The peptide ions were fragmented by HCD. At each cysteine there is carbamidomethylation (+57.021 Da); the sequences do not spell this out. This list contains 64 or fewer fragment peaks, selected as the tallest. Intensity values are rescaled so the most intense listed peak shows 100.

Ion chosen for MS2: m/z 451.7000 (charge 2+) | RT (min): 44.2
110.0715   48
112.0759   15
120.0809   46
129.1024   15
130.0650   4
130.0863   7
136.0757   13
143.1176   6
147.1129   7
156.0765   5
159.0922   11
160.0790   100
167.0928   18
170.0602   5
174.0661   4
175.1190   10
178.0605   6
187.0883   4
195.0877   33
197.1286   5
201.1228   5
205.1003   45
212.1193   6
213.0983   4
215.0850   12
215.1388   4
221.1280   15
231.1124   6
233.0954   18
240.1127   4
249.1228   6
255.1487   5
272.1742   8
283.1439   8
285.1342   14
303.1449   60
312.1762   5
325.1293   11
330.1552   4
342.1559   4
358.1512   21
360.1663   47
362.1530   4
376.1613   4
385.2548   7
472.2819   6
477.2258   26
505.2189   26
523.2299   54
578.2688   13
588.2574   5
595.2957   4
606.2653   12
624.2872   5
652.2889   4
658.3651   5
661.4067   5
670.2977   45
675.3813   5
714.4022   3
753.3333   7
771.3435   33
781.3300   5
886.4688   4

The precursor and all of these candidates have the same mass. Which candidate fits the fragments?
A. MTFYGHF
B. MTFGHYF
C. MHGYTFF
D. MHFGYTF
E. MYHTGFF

Result: A, MTFYGHF.

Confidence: firm
Identified fragments:
| m/z | ion |
|---|---|
| 303.1449 | y2 |
| 523.2299 | y4 |
| 110.0715 | imm. H |
| 360.1663 | y3 |
| 120.0809 | imm. F |
| 670.2977 | y5 |
| 205.1003 | a2 |
| 195.0877 | GH internal |
| 771.3435 | y6 |
| 505.2189 | y4-H2O |
| 358.1512 | YGH internal |
| 233.0954 | b2 |
| 167.0928 | GH-CO internal |
| 221.1280 | TF-CO internal |
| 285.1342 | y2-H2O |
| 136.0757 | imm. Y |
| 215.0850 | b2-H2O |
| 753.3333 | y6-H2O |
| 231.1124 | TF-H2O internal |
| 249.1228 | TF internal |
| 362.1530 | b3-H2O |
| 342.1559 | y3-H2O |